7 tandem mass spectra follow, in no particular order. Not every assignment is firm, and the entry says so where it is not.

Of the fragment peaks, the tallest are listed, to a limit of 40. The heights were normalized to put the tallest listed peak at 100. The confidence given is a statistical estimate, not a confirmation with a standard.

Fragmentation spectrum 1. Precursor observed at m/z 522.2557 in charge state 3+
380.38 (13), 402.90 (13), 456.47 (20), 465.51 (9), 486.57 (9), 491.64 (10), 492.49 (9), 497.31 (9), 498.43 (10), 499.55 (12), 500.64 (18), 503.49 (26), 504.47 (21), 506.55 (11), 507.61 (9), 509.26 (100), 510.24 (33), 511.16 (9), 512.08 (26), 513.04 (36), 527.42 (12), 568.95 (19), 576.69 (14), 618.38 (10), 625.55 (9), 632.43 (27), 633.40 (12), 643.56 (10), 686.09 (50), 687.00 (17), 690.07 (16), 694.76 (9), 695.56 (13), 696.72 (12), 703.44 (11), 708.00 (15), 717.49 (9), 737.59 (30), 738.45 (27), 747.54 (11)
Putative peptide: none found

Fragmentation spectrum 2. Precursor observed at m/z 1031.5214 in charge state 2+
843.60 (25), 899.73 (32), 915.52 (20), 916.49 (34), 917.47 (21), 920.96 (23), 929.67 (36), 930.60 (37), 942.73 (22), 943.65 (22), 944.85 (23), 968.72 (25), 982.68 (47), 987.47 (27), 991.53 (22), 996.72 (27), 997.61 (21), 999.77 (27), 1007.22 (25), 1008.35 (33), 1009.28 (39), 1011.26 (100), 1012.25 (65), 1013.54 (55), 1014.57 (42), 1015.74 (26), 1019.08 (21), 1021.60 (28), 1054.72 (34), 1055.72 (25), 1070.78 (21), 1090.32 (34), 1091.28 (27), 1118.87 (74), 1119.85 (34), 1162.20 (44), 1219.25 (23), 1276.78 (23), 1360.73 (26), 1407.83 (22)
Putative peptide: no peptide assigned

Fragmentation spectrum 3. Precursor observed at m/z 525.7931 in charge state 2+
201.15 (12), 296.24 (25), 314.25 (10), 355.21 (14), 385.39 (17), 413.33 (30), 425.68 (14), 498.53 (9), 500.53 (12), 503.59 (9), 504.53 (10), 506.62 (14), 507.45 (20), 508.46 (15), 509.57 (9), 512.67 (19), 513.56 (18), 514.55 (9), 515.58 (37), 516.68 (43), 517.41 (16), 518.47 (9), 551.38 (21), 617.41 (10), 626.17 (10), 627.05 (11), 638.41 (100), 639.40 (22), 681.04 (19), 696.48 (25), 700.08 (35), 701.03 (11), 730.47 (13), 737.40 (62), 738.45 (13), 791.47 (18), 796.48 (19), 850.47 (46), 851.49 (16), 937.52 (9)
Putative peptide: LSLVSFDAAK (prob. 0.95)
Theoretical neutral mass: 1049.5757 Da
Identified fragments:
201.15 12 b2+
296.24 25 b3-H2O+
314.25 10 b3+
355.21 14 ?
385.39 17 a4+
413.33 30 b4+
425.68 14 ?
498.53 9 ?
500.53 12 ?
503.59 9 ?
504.53 10 ?
506.62 14 ?
507.45 20 ?
508.46 15 ?
509.57 9 ?
512.67 19 ?
513.56 18 ?
514.55 9 ?
515.58 37 ?
516.68 43 p-H2O++
517.41 16 ?
518.47 9 ?
551.38 21 y5+
617.41 10 ?
626.17 10 ?
627.05 11 ?
638.41 100 y6+
639.40 22 y6+ isotope
681.04 19 ?
696.48 25 ?
700.08 35 ?
701.03 11 ?
730.47 13 ?
737.40 62 y7+
738.45 13 y7+ isotope
791.47 18 ?
796.48 19 ?
850.47 46 y8+
851.49 16 y8+ isotope
937.52 9 y9+

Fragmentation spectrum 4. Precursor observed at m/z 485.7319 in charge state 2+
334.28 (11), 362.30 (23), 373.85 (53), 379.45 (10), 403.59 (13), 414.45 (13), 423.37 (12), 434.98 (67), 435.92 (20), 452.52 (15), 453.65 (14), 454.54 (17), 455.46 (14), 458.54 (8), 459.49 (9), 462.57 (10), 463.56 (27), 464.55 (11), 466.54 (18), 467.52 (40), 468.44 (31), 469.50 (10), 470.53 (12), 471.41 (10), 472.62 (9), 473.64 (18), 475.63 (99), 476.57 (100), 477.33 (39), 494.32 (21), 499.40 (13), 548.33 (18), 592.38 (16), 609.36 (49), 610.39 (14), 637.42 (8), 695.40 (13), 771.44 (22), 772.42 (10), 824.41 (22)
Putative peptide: [-17.0265]-QIHDAFEK (prob. 0.90)
Theoretical neutral mass: 969.4556 Da
Identified fragments:
334.28 11 a3+
362.30 23 b3+
373.85 53 y6++
379.45 10 ?
403.59 13 ?
414.45 13 ?
423.37 12 y3+
434.98 67 ?
435.92 20 ?
452.52 15 ?
453.65 14 ?
454.54 17 ?
455.46 14 ?
458.54 8 ?
459.49 9 ?
462.57 10 ?
463.56 27 ?
464.55 11 ?
466.54 18 ?
467.52 40 ?
468.44 31 ?
469.50 10 ?
470.53 12 ?
471.41 10 ?
472.62 9 ?
473.64 18 ?
475.63 99 ?
476.57 100 p-H2O++
477.33 39 ?
494.32 21 y4+
499.40 13 ?
548.33 18 b5+
592.38 16 ?
609.36 49 y5+
610.39 14 y5+ isotope
637.42 8 ?
695.40 13 b6+
771.44 22 ?
772.42 10 ?
824.41 22 b7+

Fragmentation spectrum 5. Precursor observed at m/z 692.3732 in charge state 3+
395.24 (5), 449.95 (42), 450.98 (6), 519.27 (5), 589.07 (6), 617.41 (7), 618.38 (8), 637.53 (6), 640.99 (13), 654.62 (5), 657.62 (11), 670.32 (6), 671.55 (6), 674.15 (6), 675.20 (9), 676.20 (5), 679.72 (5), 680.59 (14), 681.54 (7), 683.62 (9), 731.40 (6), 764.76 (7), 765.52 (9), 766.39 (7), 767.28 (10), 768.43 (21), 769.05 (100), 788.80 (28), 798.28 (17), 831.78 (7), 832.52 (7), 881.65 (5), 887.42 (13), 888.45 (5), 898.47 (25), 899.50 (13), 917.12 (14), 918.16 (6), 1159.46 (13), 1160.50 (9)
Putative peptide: ELAVQIHADAEPLAQATGLK (prob. 0.90)
Theoretical neutral mass: 2074.1059 Da
Identified fragments:
395.24 5 b4-H2O+
449.95 42 y9++
450.98 6 ?
519.27 5 ?
589.07 6 ?
617.41 7 y6+
618.38 8 ?
637.53 6 ?
640.99 13 ?
654.62 5 ?
657.62 11 ?
670.32 6 y7-H2O+
671.55 6 ?
674.15 6 ?
675.20 9 ?
676.20 5 ?
679.72 5 ?
680.59 14 ?
681.54 7 ?
683.62 9 ?
731.40 6 ?
764.76 7 ?
765.52 9 ?
766.39 7 ?
767.28 10 ?
768.43 21 ?
769.05 100 ?
788.80 28 ?
798.28 17 ?
831.78 7 ?
832.52 7 ?
881.65 5 ?
887.42 13 ?
888.45 5 ?
898.47 25 y9+
899.50 13 y9+ isotope
917.12 14 y18++
918.16 6 ?
1159.46 13 ?
1160.50 9 ?

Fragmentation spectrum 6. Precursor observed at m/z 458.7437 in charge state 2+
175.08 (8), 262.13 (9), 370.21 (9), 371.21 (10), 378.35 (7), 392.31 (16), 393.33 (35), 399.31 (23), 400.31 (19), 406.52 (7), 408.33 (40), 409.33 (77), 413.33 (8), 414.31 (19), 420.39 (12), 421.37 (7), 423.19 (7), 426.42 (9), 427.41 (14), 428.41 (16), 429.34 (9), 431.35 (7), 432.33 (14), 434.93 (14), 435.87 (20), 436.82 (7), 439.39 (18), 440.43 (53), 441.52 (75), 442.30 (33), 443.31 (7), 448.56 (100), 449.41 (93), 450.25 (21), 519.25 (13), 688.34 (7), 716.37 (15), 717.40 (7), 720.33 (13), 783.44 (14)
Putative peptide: no reliable match

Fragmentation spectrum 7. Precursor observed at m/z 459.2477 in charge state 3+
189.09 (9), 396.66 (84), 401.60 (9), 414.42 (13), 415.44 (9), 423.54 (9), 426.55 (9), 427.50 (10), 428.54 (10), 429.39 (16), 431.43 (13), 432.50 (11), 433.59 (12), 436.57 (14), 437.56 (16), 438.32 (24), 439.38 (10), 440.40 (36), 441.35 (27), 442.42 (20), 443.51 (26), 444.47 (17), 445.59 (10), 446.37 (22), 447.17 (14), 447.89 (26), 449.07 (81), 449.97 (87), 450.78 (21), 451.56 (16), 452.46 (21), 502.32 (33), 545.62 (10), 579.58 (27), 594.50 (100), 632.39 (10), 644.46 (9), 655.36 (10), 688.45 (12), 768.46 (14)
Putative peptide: unassigned

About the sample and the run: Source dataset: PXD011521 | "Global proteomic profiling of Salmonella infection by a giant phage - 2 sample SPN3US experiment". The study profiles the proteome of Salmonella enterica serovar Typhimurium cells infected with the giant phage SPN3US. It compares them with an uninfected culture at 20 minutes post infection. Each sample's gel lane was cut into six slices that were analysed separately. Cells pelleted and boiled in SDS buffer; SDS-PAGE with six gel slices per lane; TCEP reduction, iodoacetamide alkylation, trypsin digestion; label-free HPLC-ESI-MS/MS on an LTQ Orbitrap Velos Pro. Digestion of the proteins employed trypsin. The mass spectrometer was LTQ Orbitrap Velos. Expect fragment mass errors of up to 0.5 m/z.